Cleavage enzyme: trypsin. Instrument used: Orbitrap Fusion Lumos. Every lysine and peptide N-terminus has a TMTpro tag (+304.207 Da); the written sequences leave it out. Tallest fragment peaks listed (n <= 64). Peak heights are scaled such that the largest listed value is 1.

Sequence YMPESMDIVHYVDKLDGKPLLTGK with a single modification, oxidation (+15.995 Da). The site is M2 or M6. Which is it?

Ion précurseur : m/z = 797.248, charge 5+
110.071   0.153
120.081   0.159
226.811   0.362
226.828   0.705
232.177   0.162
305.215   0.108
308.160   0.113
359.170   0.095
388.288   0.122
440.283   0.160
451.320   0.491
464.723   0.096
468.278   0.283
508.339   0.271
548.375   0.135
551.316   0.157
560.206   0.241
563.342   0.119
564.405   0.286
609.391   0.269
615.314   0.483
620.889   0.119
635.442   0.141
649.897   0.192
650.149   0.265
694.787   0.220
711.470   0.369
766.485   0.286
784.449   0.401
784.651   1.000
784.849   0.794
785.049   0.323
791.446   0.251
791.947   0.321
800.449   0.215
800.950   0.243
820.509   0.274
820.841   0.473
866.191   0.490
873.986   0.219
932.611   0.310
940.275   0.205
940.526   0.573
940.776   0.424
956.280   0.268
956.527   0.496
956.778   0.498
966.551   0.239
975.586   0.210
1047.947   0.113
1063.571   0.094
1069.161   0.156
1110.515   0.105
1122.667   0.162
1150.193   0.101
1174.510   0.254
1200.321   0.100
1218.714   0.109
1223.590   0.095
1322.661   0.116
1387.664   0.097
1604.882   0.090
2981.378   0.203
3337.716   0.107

When tested against b2 at 615.314 and y20³⁺ at 1047.947, the placement at M2 holds and the placement at M6 does not. The peptide is YM(ox)PESMDIVHYVDKLDGKPLLTGK; the site is M2.

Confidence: near certain, 99%
Labelled peaks: y1 (451.320), y2 (508.339), y3 (609.391), y6 (932.611), y8²⁺ (711.470), y11³⁺ (694.787), y14³⁺ (820.509), y15³⁺ (866.191), y20³⁺ (1047.947), b1 (468.278), b2 (615.314), b7 (1174.510), b2-CH4SO (551.316), b7-CH4SO (1110.515), b8-CH4SO (1223.590), b9-CH4SO (1322.661), a1 (440.283), p-CH4SO⁵⁺ (784.449), PESMD internal (560.206), imm H (110.071), whole tag (305.215), p-CH4SO⁵⁺ isotope (784.651), p-CH4SO⁵⁺ 2nd isotope (784.849), p-CH4SO⁵⁺ 3rd isotope (785.049), y14³⁺ isotope (820.841)